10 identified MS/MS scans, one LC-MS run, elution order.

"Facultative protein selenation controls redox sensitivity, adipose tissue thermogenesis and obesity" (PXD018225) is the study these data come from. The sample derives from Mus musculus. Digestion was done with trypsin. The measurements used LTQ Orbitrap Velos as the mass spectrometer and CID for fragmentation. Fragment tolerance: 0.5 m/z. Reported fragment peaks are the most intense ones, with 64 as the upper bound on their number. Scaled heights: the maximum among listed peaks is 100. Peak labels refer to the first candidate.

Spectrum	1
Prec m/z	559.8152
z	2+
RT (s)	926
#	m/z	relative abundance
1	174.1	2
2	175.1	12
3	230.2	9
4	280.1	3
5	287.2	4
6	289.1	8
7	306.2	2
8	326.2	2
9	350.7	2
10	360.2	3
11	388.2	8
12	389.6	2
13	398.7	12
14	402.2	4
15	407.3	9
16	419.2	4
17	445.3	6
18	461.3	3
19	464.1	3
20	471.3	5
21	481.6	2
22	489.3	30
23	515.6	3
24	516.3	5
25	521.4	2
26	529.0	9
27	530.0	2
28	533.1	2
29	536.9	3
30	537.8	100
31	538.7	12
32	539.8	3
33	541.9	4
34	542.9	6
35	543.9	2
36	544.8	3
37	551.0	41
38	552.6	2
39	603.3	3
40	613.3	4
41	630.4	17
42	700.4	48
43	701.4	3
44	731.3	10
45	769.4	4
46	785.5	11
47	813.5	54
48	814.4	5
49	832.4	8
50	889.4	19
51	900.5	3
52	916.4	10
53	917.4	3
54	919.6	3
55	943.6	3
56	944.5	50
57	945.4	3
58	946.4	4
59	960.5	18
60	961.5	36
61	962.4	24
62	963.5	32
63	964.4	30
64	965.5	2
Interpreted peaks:
y1 +R: 175.1
y2 +M: 306.2
y3 +L: 419.2
y5 +PN: 630.4
y6 +T: 731.3
y7 +T: 832.4
b1 +(+229.16)-G: 287.2
b2 +T: 388.2
b3 +T: 489.3
b5 +PN: 700.4
b6 +L: 813.5
b7 +M: 944.5
y2-NH3: 289.1
y3-NH3: 402.2
y4-NH3: 516.3
y5-NH3: 613.3
b3-H2O: 471.3
a2: 360.2
a3: 461.3
a6: 785.5
precursor-H2O 2+: 551.0
b5 iso1: 701.4
b7 iso1: 945.4
Peptide candidates: {"(+229.16)-GTTPNLMR": "99%"}
Modified residues: a TMT 6/10/11-plex tag on the N-terminus | Chemical formula: C44[13C]4H84N13[15N]O14S | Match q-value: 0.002 | Residues whose order the peaks leave open: P4-N5

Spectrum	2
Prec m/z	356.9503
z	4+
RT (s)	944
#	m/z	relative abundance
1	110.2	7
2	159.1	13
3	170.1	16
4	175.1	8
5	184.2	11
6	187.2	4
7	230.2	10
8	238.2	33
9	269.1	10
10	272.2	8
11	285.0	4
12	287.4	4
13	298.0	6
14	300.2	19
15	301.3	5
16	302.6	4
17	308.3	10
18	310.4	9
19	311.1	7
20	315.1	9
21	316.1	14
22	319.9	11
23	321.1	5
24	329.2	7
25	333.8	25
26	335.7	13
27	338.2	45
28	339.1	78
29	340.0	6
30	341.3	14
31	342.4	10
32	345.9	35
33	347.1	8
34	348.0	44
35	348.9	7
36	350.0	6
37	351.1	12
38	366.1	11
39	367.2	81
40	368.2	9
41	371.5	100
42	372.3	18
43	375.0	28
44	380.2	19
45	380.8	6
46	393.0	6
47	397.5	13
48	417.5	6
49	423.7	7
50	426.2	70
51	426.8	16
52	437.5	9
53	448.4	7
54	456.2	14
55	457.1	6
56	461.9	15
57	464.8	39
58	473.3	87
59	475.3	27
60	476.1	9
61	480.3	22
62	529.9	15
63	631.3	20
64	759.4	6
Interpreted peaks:
y1 +R: 175.1
y2 +Y: 338.2
y3 +H: 475.3
y3 2+: 238.2
y5 +GV: 631.3
y6 +Q: 759.4
y6 2+: 380.2
y7 2+ +W: 473.3
y8 2+ +L: 529.9
b1 +(+229.16)-H: 367.2
b1 2+: 184.2
b2 +L: 480.3
b3 2+ +W: 333.8
b5 2+ +QG: 426.2
y5 2+ or y7 3+: 316.1
imm. H: 110.2
imm. W: 159.1
b1 iso1: 368.2
y3 iso1: 476.1
Peptide candidates: {"(+229.16)-HLWQGVHYR": "99%"}
Modified residues: a TMT 6/10/11-plex tag on the N-terminus | Chemical formula: C64[13C]4H98N19[15N]O14 | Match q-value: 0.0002 | Residues whose order the peaks leave open: none

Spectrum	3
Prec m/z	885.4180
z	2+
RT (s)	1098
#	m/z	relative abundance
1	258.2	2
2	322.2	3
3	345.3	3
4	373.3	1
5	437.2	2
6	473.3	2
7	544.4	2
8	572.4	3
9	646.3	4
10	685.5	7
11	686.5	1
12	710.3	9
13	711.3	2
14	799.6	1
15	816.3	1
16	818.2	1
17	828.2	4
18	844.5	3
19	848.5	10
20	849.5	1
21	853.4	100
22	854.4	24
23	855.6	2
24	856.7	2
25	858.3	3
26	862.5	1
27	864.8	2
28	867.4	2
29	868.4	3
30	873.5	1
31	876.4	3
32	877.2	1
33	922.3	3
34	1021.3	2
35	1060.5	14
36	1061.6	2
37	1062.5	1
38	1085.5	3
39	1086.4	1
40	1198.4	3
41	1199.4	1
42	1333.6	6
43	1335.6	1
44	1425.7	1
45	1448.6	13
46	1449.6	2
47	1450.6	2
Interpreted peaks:
y2 +M(+15.99)R: 322.2
y3 +D: 437.2
y6 +SAD: 710.3
y8 +PD: 922.3
y9 +Y: 1085.5
y10 +I: 1198.4
b1 +(+229.16)-D: 345.3
b3 +QV: 572.4
b4 +I: 685.5
b5 +Y: 848.5
b7 +PD: 1060.5
b10 +SAD: 1333.6
b11 +D: 1448.6
a3: 544.4
precursor-H2O 2+: 876.4
b4 iso1: 686.5
y6 iso1: 711.3
b5 iso1: 849.5
b7 iso1: 1061.6
y9 iso1: 1086.4
y10 iso1: 1199.4
b11 iso1: 1449.6
Peptide candidates: {"(+229.16)-DQVIYPDSADDM(+15.99)R": "99%"}
Modified residues: a TMT 6/10/11-plex tag on the N-terminus and oxidation on M12 | Chemical formula: C71[13C]4H117N18[15N]O28S | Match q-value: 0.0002 | Residues whose order the peaks leave open: Q2-V3, P6-D7, S8-D10, M12-R13

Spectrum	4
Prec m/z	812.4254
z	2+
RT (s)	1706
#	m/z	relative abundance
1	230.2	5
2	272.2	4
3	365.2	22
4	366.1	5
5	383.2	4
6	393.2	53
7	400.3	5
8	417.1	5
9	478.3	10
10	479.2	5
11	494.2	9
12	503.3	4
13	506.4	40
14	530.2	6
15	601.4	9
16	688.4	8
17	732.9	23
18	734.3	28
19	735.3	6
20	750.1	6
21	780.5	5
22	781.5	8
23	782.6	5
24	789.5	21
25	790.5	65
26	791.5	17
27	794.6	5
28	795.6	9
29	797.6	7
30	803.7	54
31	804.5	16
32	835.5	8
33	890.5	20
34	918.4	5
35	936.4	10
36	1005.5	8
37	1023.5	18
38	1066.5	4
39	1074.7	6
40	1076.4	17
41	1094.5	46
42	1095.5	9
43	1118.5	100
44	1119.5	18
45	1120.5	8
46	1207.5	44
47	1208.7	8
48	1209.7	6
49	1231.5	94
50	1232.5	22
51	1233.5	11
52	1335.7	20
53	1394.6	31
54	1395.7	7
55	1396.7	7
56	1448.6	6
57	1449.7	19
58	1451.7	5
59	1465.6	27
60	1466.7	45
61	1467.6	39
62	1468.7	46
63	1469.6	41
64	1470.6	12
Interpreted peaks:
y3 +QNR: 417.1
y4 +I: 530.2
y5 +A: 601.4
y6 +S: 688.4
y7 +T: 789.5
y8 +T: 890.5
y9 +C(+125.05): 1118.5
y10 +I: 1231.5
b1 +(+229.16)-Y: 393.2
b2 +I: 506.4
b3 +C(+125.05): 734.3
b4 +T: 835.5
b5 +T: 936.4
b6 +S: 1023.5
b7 +A: 1094.5
b8 +I: 1207.5
b9 +Q: 1335.7
b10 +N: 1449.7
y2-NH3: 272.2
y3-NH3: 400.3
b5-H2O: 918.4
b6-H2O: 1005.5
b7-H2O: 1076.4
a1: 365.2
a2: 478.3
a7: 1066.5
precursor-H2O 2+: 803.7
b3 iso1: 735.3
b7 iso1: 1095.5
y9 iso1: 1119.5
b8 iso1: 1208.7
y10 iso1: 1232.5
Peptide candidates: {"(+229.16)-YIC(+125.05)TTSAIQNR": "99%"}
Modified residues: a TMT 6/10/11-plex tag on the N-terminus and N-ethylmaleimide on C3 | Chemical formula: C67[13C]4H115N18[15N]O22S | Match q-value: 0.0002 | Residues whose order the peaks leave open: none

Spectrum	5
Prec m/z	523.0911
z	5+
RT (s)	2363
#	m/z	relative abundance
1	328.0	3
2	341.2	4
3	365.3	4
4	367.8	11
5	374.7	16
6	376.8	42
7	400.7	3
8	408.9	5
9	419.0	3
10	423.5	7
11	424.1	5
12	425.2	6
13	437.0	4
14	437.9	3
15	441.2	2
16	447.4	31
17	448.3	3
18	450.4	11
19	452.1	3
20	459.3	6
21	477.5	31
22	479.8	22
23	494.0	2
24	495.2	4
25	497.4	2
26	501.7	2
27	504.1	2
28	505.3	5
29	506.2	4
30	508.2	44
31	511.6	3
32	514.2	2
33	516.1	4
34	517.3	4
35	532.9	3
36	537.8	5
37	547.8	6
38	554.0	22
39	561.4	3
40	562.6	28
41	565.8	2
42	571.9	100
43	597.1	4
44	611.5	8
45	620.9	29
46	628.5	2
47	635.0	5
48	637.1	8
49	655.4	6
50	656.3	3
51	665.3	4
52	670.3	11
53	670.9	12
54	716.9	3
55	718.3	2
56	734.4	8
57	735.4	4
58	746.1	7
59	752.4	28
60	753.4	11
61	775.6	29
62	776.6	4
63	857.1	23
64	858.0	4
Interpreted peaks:
y3 +LHR: 425.2
y5 +TE: 655.4
y6 +P: 752.4
y6 2+: 376.8
y7 2+ +F: 450.4
y10 2+ +PLY: 637.1
b4 2+: 477.5
b8 2+: 670.3
b9 3+ +P: 479.8
b10 2+ +L: 775.6
b11 2+ +Y: 857.1
b11 3+: 571.9
b12 3+ +F: 620.9
y14 3+ or y4: 554.0
y5 iso1: 656.3
y6 iso1: 753.4
Peptide candidates: {"(+229.16)-NK(+229.16)DHPAFAPLYFPTELHR": "99%"}
Modified residues: a TMT 6/10/11-plex tag on the N-terminus and a TMT 6/10/11-plex tag on K2 | Chemical formula: C117[13C]8H185N29[15N]2O30 | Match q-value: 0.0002 | Residues whose order the peaks leave open: N1-H4, P5-A8, T14-E15, L16-R18

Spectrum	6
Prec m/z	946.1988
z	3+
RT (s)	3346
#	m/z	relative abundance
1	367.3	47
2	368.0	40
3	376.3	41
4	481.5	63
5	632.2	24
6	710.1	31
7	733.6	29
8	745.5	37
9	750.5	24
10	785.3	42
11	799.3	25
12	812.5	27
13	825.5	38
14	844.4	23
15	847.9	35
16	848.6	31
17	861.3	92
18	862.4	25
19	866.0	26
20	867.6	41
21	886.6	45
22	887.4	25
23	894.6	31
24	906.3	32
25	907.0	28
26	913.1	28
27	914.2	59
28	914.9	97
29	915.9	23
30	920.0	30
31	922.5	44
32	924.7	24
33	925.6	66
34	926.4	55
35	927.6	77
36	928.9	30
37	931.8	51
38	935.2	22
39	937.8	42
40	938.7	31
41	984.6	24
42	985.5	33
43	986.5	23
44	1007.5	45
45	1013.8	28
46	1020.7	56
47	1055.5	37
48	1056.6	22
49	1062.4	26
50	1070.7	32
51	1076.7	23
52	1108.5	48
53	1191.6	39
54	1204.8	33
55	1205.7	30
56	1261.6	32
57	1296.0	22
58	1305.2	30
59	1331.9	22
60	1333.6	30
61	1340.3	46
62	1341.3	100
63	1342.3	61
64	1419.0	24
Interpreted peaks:
y1 +K(+229.16): 376.3
y2 +K(+229.16): 733.6
y3 +D: 848.6
y4 2+ +I: 481.5
y5 +D: 1076.7
y6 +Q: 1204.8
y8 +TI: 1419.0
y9 2+ +A: 745.5
b5: 812.5
b8 +GDA: 1055.5
b11 2+ or y8 2+: 710.1
b7 or y13 2+: 984.6
b8 iso1: 1056.6
y6 iso1: 1205.7
Peptide candidates: {"(+229.16)-VQLQNGDAYEATIQDIDK(+229.16)K(+229.16)": "90%"}
Modified residues: a TMT 6/10/11-plex tag on the N-terminus, a TMT 6/10/11-plex tag on K18 and a TMT 6/10/11-plex tag on K19 | Chemical formula: C116[13C]12H209N28[15N]3O40 | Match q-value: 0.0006 | Residues whose order the peaks leave open: V1-N5, G6-A8, Y9-E10, T12-I13

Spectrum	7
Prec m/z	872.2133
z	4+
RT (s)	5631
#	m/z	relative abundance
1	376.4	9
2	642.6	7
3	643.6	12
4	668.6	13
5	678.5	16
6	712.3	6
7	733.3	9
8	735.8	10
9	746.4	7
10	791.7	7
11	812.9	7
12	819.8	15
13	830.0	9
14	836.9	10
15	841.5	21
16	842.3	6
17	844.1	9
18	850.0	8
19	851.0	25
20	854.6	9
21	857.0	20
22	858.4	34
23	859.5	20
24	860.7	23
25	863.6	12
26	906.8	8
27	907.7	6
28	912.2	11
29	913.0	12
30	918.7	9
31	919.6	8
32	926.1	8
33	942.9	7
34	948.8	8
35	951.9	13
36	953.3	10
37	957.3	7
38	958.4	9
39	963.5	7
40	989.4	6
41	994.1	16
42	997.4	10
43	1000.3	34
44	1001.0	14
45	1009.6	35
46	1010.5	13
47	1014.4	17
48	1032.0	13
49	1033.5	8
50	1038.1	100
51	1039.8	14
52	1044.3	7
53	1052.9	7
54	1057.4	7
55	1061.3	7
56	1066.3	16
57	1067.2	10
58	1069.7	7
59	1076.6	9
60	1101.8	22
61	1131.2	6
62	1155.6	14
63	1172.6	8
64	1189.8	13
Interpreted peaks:
y1 +K(+229.16): 376.4
y4 +DEI: 733.3
y8 2+: 668.6
y11 2+ +DSS: 812.9
y14 2+ +DDY: 1009.6
y15 2+ +I: 1066.3
y16 2+ +A: 1101.8
b5: 858.4
b13 2+: 850.0
b20-H2O 2+: 1189.8
b5 iso1: 859.5
Peptide candidates: {"(+229.16)-LWSEIPSEIAIDDYDSSGTSK(+229.16)DEIK(+229.16)": "99%"}
Modified residues: a TMT 6/10/11-plex tag on the N-terminus, a TMT 6/10/11-plex tag on K21 and a TMT 6/10/11-plex tag on K25 | Chemical formula: C146[13C]12H248N31[15N]3O53 | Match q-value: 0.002 | Residues whose order the peaks leave open: L1-I5, P6-I9, D15-S17, G18-K21, D22-I24

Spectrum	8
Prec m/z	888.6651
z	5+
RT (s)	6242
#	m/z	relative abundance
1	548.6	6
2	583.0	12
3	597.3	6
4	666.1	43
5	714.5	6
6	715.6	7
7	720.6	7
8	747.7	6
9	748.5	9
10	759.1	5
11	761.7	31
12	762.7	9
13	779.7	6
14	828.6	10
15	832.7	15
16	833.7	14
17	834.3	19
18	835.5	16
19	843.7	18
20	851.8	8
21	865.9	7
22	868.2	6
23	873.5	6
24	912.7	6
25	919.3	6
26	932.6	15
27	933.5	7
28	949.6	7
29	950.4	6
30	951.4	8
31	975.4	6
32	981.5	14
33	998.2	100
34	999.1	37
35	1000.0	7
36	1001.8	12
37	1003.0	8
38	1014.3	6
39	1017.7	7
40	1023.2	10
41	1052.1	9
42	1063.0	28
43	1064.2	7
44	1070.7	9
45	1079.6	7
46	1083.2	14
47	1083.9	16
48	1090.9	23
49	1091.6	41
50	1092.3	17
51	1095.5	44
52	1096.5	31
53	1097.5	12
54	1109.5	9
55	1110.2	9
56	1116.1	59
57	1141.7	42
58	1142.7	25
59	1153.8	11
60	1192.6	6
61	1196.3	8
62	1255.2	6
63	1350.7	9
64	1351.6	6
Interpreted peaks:
y8: 1070.7
y15 2+: 949.6
y16 2+ +P: 998.2
y18 2+ +GE: 1090.9
y19 2+ +T: 1141.7
y19 3+: 761.7
y24 3+: 932.6
y30 3+: 1153.8
b5: 834.3
b6 +F: 981.5
b7 +N: 1095.5
b8 +P: 1192.6
b16 2+: 1023.2
b7 iso1: 1096.5
Peptide candidates: {"(+229.16)-VYNLDFNPPQVQGIDDITGEPLVQQEDDK(+229.16)PEAVAAR": "90%"}
Modified residues: a TMT 6/10/11-plex tag on the N-terminus and a TMT 6/10/11-plex tag on K29 | Chemical formula: C190[13C]8H310N48[15N]2O65 | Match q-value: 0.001 | Residues whose order the peaks leave open: V1-D5, P9-Q12, G13-D16, G19-E20, L22-D28, K29-R36

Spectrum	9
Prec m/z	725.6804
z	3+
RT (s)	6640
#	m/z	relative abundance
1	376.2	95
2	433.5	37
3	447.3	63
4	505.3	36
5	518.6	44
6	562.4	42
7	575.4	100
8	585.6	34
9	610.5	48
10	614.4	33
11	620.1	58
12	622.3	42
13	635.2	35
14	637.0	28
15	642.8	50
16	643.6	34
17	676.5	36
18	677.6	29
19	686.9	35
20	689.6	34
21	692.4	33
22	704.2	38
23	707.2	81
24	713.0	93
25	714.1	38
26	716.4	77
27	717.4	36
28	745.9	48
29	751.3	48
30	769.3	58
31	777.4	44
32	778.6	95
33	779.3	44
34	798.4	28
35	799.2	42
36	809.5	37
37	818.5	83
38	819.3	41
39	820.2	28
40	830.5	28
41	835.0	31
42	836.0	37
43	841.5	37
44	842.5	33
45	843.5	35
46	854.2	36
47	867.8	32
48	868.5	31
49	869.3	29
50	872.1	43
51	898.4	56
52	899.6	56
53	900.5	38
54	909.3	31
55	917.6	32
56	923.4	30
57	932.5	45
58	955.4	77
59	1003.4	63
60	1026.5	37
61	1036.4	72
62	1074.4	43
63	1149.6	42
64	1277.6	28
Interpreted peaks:
y5: 622.3
y6 +E: 751.3
y7 +F: 898.4
y8 +Q: 1026.5
b5: 923.4
b6 +L: 1036.4
b7 +I: 1149.6
b7 2+: 575.4
b8 +Q: 1277.6
b9 2+ +F: 713.0
b10 2+ +E: 777.4
b11 2+ +D: 835.0
Peptide candidates: {"(+229.16)-YGMNC(+125.05)LIQFEDFANR": "90%"}
Modified residues: a TMT 6/10/11-plex tag on the N-terminus and N-ethylmaleimide on C5 | Chemical formula: C94[13C]4H144N23[15N]O28S2 | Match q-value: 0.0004 | Residues whose order the peaks leave open: Y1-C5, F12-R15

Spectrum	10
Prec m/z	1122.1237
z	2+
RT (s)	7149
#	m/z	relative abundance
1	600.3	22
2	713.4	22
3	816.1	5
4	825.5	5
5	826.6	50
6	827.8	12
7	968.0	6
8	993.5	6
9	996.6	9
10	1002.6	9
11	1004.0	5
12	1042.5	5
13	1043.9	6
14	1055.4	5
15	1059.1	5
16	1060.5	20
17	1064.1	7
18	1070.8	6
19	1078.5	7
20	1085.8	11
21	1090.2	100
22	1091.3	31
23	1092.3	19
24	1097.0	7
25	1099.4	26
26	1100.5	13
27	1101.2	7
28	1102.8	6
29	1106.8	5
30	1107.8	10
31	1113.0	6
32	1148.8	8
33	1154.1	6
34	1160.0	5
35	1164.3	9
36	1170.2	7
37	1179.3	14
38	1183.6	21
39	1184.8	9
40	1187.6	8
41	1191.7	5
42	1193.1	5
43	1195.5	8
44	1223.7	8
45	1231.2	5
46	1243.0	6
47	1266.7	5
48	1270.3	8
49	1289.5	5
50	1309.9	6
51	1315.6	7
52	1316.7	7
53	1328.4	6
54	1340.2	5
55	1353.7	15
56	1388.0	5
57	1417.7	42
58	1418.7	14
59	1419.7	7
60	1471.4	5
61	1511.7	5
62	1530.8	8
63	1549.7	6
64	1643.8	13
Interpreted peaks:
y10: 1060.5
y13 +PFI: 1417.7
y14 +L: 1530.8
y15 +L: 1643.8
b4: 600.3
b5 +L: 713.4
b6 +L: 826.6
b9 +PFI: 1183.6
y13 iso1: 1418.7
Peptide candidates: {"(+229.16)-LAADLLPFIPSM(+15.99)TPGEVAR": "90%"}
Modified residues: a TMT 6/10/11-plex tag on the N-terminus and oxidation on M12 | Chemical formula: C99[13C]4H168N23[15N]O29S | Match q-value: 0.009 | Residues whose order the peaks leave open: L1-D4, P7-I9, P10-R19